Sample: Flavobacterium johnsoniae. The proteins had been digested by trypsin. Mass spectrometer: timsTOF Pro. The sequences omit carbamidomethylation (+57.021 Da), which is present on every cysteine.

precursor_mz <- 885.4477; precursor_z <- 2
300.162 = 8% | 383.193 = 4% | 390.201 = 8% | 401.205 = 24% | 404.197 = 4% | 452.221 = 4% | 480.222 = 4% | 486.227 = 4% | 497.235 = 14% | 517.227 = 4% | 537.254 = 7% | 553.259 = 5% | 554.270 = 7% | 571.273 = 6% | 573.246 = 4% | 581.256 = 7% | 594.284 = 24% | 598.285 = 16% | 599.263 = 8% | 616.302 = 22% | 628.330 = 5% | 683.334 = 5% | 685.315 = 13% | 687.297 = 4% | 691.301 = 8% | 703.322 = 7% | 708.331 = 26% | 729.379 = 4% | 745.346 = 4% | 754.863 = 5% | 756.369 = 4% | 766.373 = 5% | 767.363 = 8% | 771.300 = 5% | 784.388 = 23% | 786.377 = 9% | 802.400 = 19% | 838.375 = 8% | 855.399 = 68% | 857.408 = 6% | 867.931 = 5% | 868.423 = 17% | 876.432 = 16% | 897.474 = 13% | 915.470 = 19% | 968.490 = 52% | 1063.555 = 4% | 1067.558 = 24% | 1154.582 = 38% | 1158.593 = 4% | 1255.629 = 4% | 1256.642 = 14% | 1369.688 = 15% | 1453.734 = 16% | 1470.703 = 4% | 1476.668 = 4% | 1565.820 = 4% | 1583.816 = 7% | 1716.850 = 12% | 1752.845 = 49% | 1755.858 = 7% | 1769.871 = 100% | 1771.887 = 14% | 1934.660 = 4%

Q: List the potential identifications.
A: GELTNTSVIFNGFENK
Assignment confidence: 90%

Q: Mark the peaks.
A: 383.193 -> b4-H2O+; 390.201 -> y3+; 401.205 -> b4+; 497.235 -> b5-H2O+; 594.284 -> y5+; 598.285 -> b6-H2O+; 599.263 -> b6-NH3+; 616.302 -> b6+; 628.330 -> y11++; 685.315 -> b7-H2O+; 691.301 -> y6-NH3+; 703.322 -> b7+; 708.331 -> y6+; 784.388 -> b8-H2O+; 802.400 -> b8+; 838.375 -> y7-NH3+; 855.399 -> y7+; 876.432 -> p-H2O++; 897.474 -> b9-H2O+; 915.470 -> b9+; 968.490 -> y8+; 1067.558 -> y9+; 1154.582 -> y10+; 1158.593 -> b11-H2O+; 1255.629 -> y11+; 1369.688 -> y12+; 1470.703 -> y13+; 1565.820 -> y14-H2O+; 1583.816 -> y14+; 1769.871 -> p+

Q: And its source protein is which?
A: non-specific protein-tyrosine kinase (wzc, A5FN22), residues 761 to 776.